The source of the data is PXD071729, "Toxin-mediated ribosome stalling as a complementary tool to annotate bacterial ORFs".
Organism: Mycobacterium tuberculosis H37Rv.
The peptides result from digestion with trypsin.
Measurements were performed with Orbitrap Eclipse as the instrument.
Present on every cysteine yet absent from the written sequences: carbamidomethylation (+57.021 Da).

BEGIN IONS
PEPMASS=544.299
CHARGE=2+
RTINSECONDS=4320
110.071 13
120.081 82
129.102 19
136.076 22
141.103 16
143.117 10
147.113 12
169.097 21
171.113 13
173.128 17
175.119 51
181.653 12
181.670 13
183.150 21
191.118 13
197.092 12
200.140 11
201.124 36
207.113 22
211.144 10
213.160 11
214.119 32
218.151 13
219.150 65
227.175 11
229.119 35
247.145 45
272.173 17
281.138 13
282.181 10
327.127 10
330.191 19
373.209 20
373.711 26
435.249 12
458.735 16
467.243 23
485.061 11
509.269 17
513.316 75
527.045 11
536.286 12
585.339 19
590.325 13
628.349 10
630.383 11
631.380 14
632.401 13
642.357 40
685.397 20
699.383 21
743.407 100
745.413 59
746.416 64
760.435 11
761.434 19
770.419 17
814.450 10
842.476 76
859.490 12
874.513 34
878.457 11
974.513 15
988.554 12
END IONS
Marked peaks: {"175.119": "y1 +R", "513.316": "y4 +PQI", "628.349": "y5 +D", "699.383": "y6 +A", "770.419": "y7 +A", "974.513": "y9 +GF", "171.113": "b2 +LG", "143.117": "a2", "120.081": "Imm-F"}
Call: LGFAADPQIR 99%
Monoisotopic mass: 1086.5822 Da | Intensity explained: 19% | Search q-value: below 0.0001 | Source protein: Conserved protein (Rv1059, O53407) | Protein's organism: Mycobacterium tuberculosis | Measured neutral mass: 1086.583 Da | Order not shown by the fragments: P7-I9